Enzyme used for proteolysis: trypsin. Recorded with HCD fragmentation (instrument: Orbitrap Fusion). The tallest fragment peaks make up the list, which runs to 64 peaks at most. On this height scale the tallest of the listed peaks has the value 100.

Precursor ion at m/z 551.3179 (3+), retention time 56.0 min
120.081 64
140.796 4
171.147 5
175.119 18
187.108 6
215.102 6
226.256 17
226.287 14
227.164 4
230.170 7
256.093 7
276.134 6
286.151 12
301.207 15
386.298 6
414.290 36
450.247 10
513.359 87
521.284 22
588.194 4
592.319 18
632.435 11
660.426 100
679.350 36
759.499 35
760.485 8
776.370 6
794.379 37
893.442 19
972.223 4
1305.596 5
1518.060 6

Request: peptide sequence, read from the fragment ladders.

The neutral mass calculated from the precursor m/z 551.3179 and charge 3+ is 1650.932 Da.

Series: y; read from: C-terminus; start: water plus a proton (19.018):
y1 175.119: +156.101 = R
y3 450.247: +275.128 = possibly F + Q (order not shown)
y4 521.284: +71.037 = A
y5 592.319: +71.035 = A
y6 679.350: +87.031 = S
y7 794.379: +115.029 = D
y8 893.442: +99.063 = V
The last y ion falls 758.50 short of MH+, which corresponds to an unresolved gap

b ladder as read from the N-terminus, with a proton (1.007) as the base:
b1 301.207: +300.200 = A with the terminal +229.16
b2 414.290: +113.083 = L/I
b3 513.359: +99.069 = V
b4 660.426: +147.067 = F
b5 759.499: +99.073 = V

What the steps support is (tmt)-ALVFVVDSAA<gap 275.128>R; they leave the rest open. L stands for leucine or isoleucine, which have the same mass.

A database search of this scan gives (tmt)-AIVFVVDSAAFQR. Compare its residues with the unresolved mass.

275.128 = FQ (calculated 275.127)
Calculated mass 1650.930 Da; observed 1650.932 Da.

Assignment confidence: almost certain, 99%
Ion assignments: 660.426 (b4); 513.359 (b3); 120.081 (imm. F); 794.379 (y7); 679.350 (y6); 414.290 (b2); 759.499 (b5); 521.284 (y4); 893.442 (y8); 175.119 (y1); 592.319 (y5); 301.207 (b1); 286.151 (y2-NH3); 632.435 (a4); 450.247 (y3); 230.170 (intact tag); 215.102 (int(VD)); 187.108 (int(VD-CO)); 276.134 (int(FQ)); 776.370 (y7-H2O); 386.298 (a2)